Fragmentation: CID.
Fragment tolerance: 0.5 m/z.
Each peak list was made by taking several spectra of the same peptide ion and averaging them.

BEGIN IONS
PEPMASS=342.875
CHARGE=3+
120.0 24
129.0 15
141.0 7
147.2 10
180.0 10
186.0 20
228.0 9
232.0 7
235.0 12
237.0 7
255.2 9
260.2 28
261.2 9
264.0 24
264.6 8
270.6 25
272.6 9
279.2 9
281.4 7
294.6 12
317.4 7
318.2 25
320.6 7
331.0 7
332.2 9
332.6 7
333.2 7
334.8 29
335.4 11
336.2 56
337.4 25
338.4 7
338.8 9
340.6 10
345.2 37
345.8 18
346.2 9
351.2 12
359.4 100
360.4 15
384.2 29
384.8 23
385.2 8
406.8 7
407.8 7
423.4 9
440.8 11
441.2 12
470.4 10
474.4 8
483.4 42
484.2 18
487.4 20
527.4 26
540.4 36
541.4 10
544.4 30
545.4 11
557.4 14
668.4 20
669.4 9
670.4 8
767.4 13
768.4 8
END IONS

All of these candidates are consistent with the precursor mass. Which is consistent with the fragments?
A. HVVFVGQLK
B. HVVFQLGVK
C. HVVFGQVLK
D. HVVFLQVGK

Option: C; peptide: HVVFGQVLK. A count of matched b and y ions gives 12 for A, 8 for B, 18 for C and 8 for D.

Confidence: 99%
Marked peaks: y1+ (147.2), y2+ (260.2), y3+ (359.4), y4+ (487.4), y5+ (544.4), b2+ (237.0), b3+ (336.2), b4+ (483.4), b5+ (540.4), b5++ (270.6), b6+ (668.4), b6++ (334.8), b7+ (767.4), b7++ (384.2), b8++ (440.8), b3-H2O+ (318.2), imm(F) (120.0), y3+ isotope (360.4), b4+ isotope (484.2), b5+ isotope (541.4), y5+ isotope (545.4), b6+ isotope (669.4), b7+ isotope (768.4)